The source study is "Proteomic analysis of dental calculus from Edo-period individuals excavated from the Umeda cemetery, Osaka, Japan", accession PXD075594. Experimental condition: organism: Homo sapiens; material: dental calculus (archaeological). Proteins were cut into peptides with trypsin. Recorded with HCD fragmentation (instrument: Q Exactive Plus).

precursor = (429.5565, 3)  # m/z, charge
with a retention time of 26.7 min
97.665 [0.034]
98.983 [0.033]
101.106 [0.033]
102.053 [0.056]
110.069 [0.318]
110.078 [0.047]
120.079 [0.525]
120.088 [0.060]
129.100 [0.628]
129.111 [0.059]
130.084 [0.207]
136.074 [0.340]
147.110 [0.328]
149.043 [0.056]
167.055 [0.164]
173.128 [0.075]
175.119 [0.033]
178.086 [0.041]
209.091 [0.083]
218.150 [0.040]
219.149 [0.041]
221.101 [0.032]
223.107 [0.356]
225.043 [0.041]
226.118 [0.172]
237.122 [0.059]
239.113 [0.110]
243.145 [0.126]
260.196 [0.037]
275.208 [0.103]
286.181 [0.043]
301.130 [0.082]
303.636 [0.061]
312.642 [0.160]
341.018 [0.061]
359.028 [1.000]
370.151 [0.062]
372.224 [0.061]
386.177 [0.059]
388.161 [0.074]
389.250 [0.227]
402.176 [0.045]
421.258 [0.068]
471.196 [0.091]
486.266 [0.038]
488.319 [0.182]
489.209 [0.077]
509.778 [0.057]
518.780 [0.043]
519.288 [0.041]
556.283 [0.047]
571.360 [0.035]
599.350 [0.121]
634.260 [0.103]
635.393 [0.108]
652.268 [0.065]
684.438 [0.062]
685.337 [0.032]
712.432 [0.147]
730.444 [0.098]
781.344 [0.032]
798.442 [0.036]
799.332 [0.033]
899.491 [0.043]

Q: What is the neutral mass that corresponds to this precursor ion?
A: 1285.648 Da, the result of (m/z minus 1.00728) times 3.

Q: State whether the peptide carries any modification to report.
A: No.

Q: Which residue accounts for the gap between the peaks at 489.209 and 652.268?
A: The distance between the peaks is 163.059, which fits the residue mass of tyrosine (Y), 163.063.

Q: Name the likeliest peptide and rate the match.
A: SYHTYFVNKK - very high

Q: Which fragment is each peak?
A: 129.100 [y1-H2O] | 120.079 [imm F] | 223.107 [a2] | 136.074 [imm Y] | 147.110 [y1] | 110.069 [imm H] | 389.250 [y3] | 130.084 [y1-NH3] | 488.319 [y4] | 243.145 [int NK] | 239.113 [int HT] | 635.393 [y5] | 634.260 [b5-H2O] | 275.208 [y2] | 471.196 [b4-H2O] | 301.130 [int YH] | 489.209 [b4] | 388.161 [b3] | 652.268 [b5] | 370.151 [b3-H2O] | 372.224 [y3-NH3] | 509.778 [y8-H2O++] | 402.176 [int YHT] | 899.491 [y7] | 518.780 [y8++] | 798.442 [y6] | 101.106 [imm K] | 799.332 [b6] | 781.344 [b6-H2O] | 221.101 [int HT-H2O]

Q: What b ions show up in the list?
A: b3, b4, b5 and b6.